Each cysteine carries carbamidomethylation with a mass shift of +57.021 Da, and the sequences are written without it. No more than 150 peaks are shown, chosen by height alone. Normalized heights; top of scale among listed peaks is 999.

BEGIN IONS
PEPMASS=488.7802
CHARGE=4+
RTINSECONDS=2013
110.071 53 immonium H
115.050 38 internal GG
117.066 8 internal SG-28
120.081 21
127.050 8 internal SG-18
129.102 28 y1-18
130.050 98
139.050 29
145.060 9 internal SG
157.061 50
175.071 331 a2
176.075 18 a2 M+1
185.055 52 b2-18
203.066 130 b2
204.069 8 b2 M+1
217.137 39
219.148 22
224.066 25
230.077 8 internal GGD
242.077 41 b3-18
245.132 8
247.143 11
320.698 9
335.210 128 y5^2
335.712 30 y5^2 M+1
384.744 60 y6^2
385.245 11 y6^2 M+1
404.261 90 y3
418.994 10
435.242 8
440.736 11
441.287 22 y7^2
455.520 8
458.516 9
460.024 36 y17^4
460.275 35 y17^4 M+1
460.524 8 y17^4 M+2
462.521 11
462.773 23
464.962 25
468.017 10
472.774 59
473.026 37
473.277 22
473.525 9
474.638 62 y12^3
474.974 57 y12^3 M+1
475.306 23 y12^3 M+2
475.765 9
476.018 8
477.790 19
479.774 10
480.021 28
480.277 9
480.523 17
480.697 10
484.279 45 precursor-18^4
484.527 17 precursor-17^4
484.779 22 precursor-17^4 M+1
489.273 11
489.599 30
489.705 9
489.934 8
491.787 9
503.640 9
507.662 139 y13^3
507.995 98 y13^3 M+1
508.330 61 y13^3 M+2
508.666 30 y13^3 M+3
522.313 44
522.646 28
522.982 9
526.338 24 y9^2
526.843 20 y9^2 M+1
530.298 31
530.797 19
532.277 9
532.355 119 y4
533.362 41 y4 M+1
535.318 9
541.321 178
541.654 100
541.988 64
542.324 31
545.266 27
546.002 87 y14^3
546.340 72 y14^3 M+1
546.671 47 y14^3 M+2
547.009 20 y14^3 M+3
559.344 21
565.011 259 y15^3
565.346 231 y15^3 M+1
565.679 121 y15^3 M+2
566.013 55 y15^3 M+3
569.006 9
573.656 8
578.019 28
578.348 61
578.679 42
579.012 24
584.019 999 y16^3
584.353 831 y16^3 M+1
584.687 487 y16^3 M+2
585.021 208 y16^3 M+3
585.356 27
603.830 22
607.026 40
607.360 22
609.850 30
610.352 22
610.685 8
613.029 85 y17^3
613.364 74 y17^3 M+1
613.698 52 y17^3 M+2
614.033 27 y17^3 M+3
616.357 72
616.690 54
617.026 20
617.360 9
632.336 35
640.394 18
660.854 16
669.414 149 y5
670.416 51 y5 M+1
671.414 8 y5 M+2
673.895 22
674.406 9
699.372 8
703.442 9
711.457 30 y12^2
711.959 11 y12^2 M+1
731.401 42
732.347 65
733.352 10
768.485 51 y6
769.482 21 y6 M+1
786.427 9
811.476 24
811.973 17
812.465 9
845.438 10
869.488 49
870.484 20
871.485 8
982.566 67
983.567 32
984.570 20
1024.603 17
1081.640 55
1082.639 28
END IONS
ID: DSGGDVTRIGLIVHKTRK, 0.99
PTMs: none
Chemical formula: C83H146N28O26
Precursor error: -2.4 ppm
Explained intensity: 71%
Organism: Homo sapiens

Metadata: Derived from Homo sapiens. Proteolytic enzyme: trypsin. Fragmentation technique: HCD.